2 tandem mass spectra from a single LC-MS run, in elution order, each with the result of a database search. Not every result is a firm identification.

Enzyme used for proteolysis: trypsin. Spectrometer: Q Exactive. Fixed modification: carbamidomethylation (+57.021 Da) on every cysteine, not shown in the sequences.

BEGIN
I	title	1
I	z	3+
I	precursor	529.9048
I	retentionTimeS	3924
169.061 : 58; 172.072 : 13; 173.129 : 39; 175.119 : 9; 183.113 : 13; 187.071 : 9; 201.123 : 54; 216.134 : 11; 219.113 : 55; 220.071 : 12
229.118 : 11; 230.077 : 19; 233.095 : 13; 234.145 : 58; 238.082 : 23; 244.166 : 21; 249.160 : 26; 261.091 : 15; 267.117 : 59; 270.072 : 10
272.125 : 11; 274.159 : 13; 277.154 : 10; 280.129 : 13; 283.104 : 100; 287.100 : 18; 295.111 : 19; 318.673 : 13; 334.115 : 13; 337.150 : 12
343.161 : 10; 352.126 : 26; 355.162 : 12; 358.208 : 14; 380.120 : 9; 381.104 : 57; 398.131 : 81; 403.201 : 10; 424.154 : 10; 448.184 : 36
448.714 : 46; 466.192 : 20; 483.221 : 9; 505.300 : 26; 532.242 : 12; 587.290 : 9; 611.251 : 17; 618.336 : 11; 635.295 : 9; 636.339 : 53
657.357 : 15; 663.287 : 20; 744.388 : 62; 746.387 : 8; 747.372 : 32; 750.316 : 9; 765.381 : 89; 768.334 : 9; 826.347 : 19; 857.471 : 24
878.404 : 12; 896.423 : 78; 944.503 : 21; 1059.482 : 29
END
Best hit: EGNDLYMEMKE(me)SK
ID confidence: tentative
Runners-up: EGNDLYMEMK(me)ESK (tentative)
What each peak is (top candidate): 283.104 is b3-H2O | 765.381 is y6 | 398.131 is b4-H2O | 896.423 is y7 | 267.117 is internal YM-CO | 234.145 is y2 | 169.061 is b2-H2O | 201.123 is internal DL-CO | 636.339 is y5 | 448.714 is y7²⁺ | 747.372 is y6-H2O | 1059.482 is y8 | 505.300 is y4 | 249.160 is internal LY-CO | 230.077 is internal ND | 295.111 is internal YM | 287.100 is internal GND | 261.091 is internal ME | 172.072 is internal GN | 233.095 is internal ME-CO | 318.673 is y5²⁺ | 532.242 is internal EMKE(me) | 878.404 is y7-H2O | 216.134 is y2-H2O | 229.118 is internal DL | 403.201 is internal MKE(me) | 277.154 is internal LY | 424.154 is internal YME | 343.161 is internal NDL | 187.071 is b2 | 635.295 is y10-H2O²⁺

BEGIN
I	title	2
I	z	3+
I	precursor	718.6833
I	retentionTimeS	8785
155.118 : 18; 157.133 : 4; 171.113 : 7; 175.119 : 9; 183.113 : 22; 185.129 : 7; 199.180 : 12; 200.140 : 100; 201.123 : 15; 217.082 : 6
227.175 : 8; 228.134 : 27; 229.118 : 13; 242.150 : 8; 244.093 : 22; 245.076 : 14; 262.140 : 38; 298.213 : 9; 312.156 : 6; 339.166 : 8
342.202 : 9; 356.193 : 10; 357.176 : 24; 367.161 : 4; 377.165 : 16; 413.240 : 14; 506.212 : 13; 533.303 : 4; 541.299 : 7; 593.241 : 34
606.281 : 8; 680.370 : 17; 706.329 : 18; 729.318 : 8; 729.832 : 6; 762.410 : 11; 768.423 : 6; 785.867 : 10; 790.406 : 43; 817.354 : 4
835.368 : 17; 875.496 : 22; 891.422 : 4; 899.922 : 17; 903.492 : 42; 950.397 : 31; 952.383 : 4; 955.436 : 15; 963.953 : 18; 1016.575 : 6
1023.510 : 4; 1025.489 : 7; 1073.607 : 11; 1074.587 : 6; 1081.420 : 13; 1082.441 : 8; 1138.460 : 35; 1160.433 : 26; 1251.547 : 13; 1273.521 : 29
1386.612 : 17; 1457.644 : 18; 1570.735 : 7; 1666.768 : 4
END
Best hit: unassigned